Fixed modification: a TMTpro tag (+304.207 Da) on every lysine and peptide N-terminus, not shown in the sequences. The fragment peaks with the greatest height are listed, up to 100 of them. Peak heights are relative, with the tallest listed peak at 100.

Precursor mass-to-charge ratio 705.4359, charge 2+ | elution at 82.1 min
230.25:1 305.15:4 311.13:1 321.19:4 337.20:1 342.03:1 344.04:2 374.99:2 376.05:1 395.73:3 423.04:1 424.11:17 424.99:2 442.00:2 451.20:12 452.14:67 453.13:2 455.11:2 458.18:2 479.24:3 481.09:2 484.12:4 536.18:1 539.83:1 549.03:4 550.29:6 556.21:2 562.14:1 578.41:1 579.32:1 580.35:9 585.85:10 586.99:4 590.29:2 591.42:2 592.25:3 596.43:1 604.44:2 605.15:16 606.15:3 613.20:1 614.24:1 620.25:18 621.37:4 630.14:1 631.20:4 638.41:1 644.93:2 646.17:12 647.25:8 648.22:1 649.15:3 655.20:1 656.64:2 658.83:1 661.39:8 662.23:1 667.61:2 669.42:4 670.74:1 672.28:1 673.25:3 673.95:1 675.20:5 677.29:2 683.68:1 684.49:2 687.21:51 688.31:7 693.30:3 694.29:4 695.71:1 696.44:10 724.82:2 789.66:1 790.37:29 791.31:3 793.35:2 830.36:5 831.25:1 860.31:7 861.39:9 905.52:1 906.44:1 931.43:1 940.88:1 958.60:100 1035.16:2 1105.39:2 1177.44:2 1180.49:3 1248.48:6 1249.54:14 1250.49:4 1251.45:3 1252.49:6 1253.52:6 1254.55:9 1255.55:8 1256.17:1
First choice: FPAPIEK (98%)
PTMs: only the fixed ones | Mass error: -0.2 ppm | Explained intensity: 49% | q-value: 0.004 | Residues whose order the peaks leave open: none
Labelled peaks:
395.73  y4^2
424.11  a1
451.20  y1
452.14  b1
453.13  b1 M+1
580.35  y2
592.25  a3
620.25  b3
621.37  b3 M+1
693.30  y3
696.44  precursor-H2O^2
790.37  y4
791.31  y4 M+1
830.36  b5
831.25  b5 M+1
861.39  y5
958.60  y6

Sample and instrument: Species: Homo sapiens. Sample details: strain: THP-1; material: cells, anti-FLAG immunoprecipitate; treatment: anti-FLAG pull-down; mixed bait: parental, FLAG-KANSL2, FLAG-KANSL3, FLAG-KAT8. Proteins were cut into peptides with trypsin. Which instrument and fragmentation? Orbitrap Fusion Lumos and CID. Fragments were measured at unit resolution, so match them within 0.5 m/z.